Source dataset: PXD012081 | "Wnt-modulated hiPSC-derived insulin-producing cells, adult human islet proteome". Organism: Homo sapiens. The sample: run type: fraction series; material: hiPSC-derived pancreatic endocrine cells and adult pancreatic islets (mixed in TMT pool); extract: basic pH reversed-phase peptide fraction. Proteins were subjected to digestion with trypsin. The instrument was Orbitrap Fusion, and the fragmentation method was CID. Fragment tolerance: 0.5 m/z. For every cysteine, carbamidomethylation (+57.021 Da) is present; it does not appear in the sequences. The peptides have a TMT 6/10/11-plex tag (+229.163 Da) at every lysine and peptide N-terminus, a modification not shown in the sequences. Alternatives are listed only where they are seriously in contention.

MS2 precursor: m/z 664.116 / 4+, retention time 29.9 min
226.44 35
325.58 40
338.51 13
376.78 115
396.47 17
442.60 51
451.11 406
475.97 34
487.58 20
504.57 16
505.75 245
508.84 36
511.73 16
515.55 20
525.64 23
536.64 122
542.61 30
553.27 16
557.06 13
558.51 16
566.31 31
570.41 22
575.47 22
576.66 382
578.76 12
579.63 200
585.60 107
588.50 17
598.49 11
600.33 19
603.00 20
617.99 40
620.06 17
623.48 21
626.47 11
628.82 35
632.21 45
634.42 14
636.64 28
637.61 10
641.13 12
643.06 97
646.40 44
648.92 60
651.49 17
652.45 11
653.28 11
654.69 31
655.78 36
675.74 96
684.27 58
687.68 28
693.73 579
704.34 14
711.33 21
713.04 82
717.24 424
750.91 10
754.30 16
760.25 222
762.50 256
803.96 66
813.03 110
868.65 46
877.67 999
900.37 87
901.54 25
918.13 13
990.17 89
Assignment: KGHEENGDVVTEPQVAEK - high
Calculated monoisotopic mass: 2652.4327 Da; Explained intensity: 65%; Backbone bonds with an ion: 7 of 17; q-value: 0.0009; Source protein: ATP-binding cassette sub-family F member 2 (ABCF2, Q9UG63); Position in protein: 25-42; Protein's organism: Homo sapiens; Precursor neutral mass: 2652.435 Da; Residues whose order the peaks leave open: K1-V9, P13-Q14, E17-K18
Peak annotations: 451.11: y6++; 487.58: y2-H2O; 505.75: y2; 566.31: y8++; 576.66: y3; 585.60: b12+++; 675.74: y4; 693.73: b15+++; 713.04: b9++; 717.24: b16+++; 762.50: b10++; 813.03: b11++; 877.67: b12++; 990.17: b14++